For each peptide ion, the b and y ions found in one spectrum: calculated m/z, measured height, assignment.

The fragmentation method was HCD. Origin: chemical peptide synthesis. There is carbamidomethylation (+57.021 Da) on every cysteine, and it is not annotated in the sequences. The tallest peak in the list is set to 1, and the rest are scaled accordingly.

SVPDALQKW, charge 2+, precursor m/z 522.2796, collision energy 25
187.108  0.07 = b2
205.097  0.02 = y1
429.229  1.00 = y7^2
645.372  0.02 = y5
760.399  0.02 = y6
857.452  0.23 = y7

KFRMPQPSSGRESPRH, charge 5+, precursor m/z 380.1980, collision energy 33
156.077  0.69 = y1
205.119  0.01 = y3^2
216.640  0.03 = b3^2
248.635  0.01 = y4^2
282.160  0.04 = b4^2
312.178  0.04 = y2
324.841  0.09 = b8^3
330.686  0.28 = b5^2
338.169  0.02 = y9^3
370.520  0.24 = y10^3
409.231  0.10 = y3
419.718  0.10 = y7^2
432.272  0.02 = b3
463.234  0.47 = y8^2
489.237  0.06 = y13^3
496.263  0.10 = y4
506.750  1.00 = y9^2
529.268  0.03 = b14^3
541.271  0.03 = y14^3
555.276  0.99 = y10^2
563.312  0.02 = b4
619.305  0.03 = y11^2
625.305  0.06 = y5
788.424  0.01 = b6

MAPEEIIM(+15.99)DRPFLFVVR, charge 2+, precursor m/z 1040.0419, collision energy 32
175.119  0.75 = y1
274.187  0.07 = y2
373.256  0.07 = y3
429.180  0.05 = b4
517.319  1.00 = y8^2
520.324  0.07 = y4
558.223  0.16 = b5
633.408  0.05 = y5
648.350  0.07 = y10^2
671.307  0.24 = b6
761.434  0.20 = y12^2
784.391  0.14 = b7
825.955  0.17 = y13^2
877.529  0.52 = y7
939.003  0.10 = y15^2
1033.630  0.43 = y8
1046.453  0.08 = b9
1202.554  0.07 = b10
1904.965  0.07 = b16

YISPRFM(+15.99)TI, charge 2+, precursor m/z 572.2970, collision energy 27
132.102  0.02 = y1
233.150  0.06 = y2
277.155  0.31 = b2
364.187  0.08 = b3
390.707  0.01 = y6^2
434.223  0.03 = y7^2
683.354  0.01 = y5
780.407  0.23 = y6
867.439  1.00 = y7
911.444  0.04 = b7
980.523  0.06 = y8
1012.492  0.02 = b8

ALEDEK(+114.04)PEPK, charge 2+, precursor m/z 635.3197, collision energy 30
147.113  0.11 = y1
185.128  0.57 = b2
244.166  0.71 = y2
314.171  0.08 = b3
429.198  0.08 = b4
470.261  0.83 = y4
478.738  0.05 = y7^2
543.259  0.20 = y8^2
599.801  0.22 = y9^2
712.399  0.29 = y5
800.378  0.12 = b6
841.441  0.26 = y6
956.468  0.88 = y7
1026.474  0.12 = b8
1085.511  1.00 = y8

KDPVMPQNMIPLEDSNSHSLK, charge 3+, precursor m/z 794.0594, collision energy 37
147.113  0.10 = y1
244.129  0.28 = b2
260.197  0.04 = y2
347.229  0.15 = y3
398.705  0.05 = b7^2
440.250  0.15 = b4
455.726  0.15 = b8^2
484.288  0.24 = y4
521.246  0.08 = b9^2
565.278  0.03 = y10^2
571.291  0.89 = b5
613.804  0.15 = y11^2
668.344  0.12 = b6
685.363  0.15 = y6
772.395  0.29 = y7
796.402  0.30 = b7
848.408  0.03 = b15^2
887.422  0.25 = y8
910.445  0.69 = b8
1016.464  0.31 = y9
1017.475  0.11 = b18^2
1041.486  0.36 = b9
1129.548  0.22 = y10
1154.570  0.08 = b10
1226.601  1.00 = y11
1339.685  0.04 = y12

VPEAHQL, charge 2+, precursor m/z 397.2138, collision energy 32
132.102  0.10 = y1
197.128  0.09 = b2
260.160  0.15 = y2
347.680  1.00 = y6^2
397.219  0.43 = y3
468.257  0.22 = y4
534.267  0.03 = b5
597.299  0.32 = y5
694.352  0.38 = y6

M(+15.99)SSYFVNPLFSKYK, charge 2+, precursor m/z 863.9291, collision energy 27
147.113  0.13 = y1
235.075  0.87 = b2
310.176  0.26 = y2
322.107  0.26 = b3
438.271  0.09 = y3
485.170  0.13 = b4
525.303  0.39 = y4
621.848  0.09 = y10^2
632.238  0.17 = b5
672.372  0.30 = y5
731.307  0.13 = b6
746.895  0.22 = y12^2
790.411  0.09 = y13^2
845.350  0.09 = b7
882.508  1.00 = y7
996.551  1.00 = y8
1095.620  0.83 = y9
1242.688  0.74 = y10
1405.751  0.35 = y11
1492.783  0.22 = y12

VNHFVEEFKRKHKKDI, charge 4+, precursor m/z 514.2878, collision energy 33
132.102  0.16 = y1
214.119  0.23 = b2
247.129  0.07 = y2
320.692  0.04 = y5^2
351.178  0.29 = b3
375.224  0.16 = y3
400.584  0.33 = y9^3
443.598  0.10 = y10^3
462.791  0.04 = y7^2
486.612  0.04 = y11^3
498.246  0.18 = b4
503.319  0.09 = y4
519.635  0.10 = y12^3
526.838  0.15 = y8^2
568.658  0.18 = y13^3
597.314  0.23 = b5
600.372  0.29 = y9^2
614.344  1.00 = y14^3
640.378  0.05 = y5
641.683  0.16 = b15^3
652.359  0.54 = y15^3
726.357  0.10 = b6
729.415  0.49 = y11^2
778.949  0.33 = y12^2
840.460  0.03 = b13^2
852.483  0.28 = y13^2

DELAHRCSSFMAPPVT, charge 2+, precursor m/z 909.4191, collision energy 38
110.071  0.08 = imm H
219.134  0.06 = y2
245.077  0.13 = b2
316.187  0.32 = y3
358.161  0.06 = b3
413.239  1.00 = y4
429.198  0.02 = b4
485.214  0.04 = b8^2
528.730  0.13 = b9^2
566.257  0.04 = b5
602.264  0.18 = b10^2
667.784  0.08 = b11^2
703.303  0.04 = b12^2
722.358  0.04 = b6
882.389  0.01 = b7
969.421  0.01 = b8
1056.453  0.04 = b9
1203.521  0.06 = b10
1334.562  0.09 = b11
1405.599  0.06 = b12

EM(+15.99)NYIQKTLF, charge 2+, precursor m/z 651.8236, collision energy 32
166.086  1.00 = y1
277.085  0.53 = b2
279.170  0.36 = y2
380.218  0.06 = y3
391.128  0.26 = b3
508.313  0.64 = y4
512.742  0.06 = b8^2
554.192  0.34 = b4
636.372  0.37 = y5
667.276  0.16 = b5
749.456  0.36 = y6
795.334  0.14 = b6
912.519  0.07 = y7
1024.477  0.24 = b8
1026.562  0.17 = y8

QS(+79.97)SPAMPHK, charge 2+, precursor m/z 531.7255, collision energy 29
147.113  0.18 = y1
284.172  0.18 = y2
296.064  0.08 = b2
340.681  0.53 = y6^2
381.224  1.00 = y3
384.197  0.06 = y7^2
512.265  0.22 = y4
583.302  0.16 = y5
680.355  0.38 = y6
767.387  0.16 = y7
934.385  0.05 = y8

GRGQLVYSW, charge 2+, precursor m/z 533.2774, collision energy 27
205.097  0.74 = y1
214.130  0.02 = b2
256.651  0.01 = b5^2
292.129  1.00 = y2
306.185  0.04 = b6^2
387.716  0.04 = b7^2
399.210  0.04 = b4
431.233  0.04 = b8^2
455.193  0.14 = y3
512.294  0.17 = b5
611.362  0.76 = b6
774.426  0.66 = b7
861.458  0.43 = b8